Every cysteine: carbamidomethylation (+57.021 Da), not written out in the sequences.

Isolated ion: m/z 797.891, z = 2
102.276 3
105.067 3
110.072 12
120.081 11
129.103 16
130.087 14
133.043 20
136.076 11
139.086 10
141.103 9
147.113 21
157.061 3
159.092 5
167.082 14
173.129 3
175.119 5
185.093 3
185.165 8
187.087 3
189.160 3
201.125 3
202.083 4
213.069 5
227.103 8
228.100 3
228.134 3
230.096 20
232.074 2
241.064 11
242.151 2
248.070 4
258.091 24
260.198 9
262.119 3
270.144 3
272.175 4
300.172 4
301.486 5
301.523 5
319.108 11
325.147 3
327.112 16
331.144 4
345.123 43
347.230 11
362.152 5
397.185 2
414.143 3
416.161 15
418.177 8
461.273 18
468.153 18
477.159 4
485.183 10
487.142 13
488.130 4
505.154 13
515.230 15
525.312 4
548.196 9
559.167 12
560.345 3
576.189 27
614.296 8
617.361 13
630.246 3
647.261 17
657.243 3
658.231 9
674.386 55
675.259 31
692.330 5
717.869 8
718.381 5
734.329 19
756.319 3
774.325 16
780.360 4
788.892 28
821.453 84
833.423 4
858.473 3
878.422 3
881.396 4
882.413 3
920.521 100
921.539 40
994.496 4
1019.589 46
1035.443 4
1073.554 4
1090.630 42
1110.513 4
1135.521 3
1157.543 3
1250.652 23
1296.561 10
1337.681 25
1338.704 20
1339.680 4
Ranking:
#1 CPSCAVVFGGVNSIK (99%)
Molecular formula: C68H111N19O21S2
Calculated mass: 1593.7643 Da
Bond coverage: 14 of 14
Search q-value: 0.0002
Order not shown by the fragments: none
Fragment matches: 120.081 imm(F) | 129.103 y1-H2O | 130.087 y1-NH3 | 133.043 a1 | 147.113 y1 | 167.082 int. PS-H2O | 173.129 int. SI-CO | 185.093 int. PS | 201.125 int. SI | 202.083 int. NS | 230.096 a2 | 232.074 int. CA | 248.070 int. SC | 258.091 b2 | 260.198 y2 | 262.119 int. FGG | 319.108 int. SCA | 327.112 b3-H2O | 331.144 int. CAV | 345.123 b3 | 347.230 y3 | 416.161 int. PSCA | 418.177 int. SCAV | 461.273 y4 | 477.159 a4 | 487.142 b4-H2O | 505.154 b4 | 515.230 int. PSCAV | 548.196 a5 | 560.345 y5 | 576.189 b5 | 614.296 int. PSCAVV | 617.361 y6 | 647.261 a6 | 657.243 b6-H2O | 674.386 y7 | 675.259 b6 | 717.869 y14^2+ | 756.319 b7-H2O | 774.325 b7 | 788.892 p-H2O^2+ | 821.453 y8 | 920.521 y9 | 1019.589 y10 | 1035.443 b10 | 1090.630 y11 | 1250.652 y12 | 1337.681 y13

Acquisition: The digesting enzyme was trypsin. Instrument used: Q Exactive. Fragmentation used: HCD.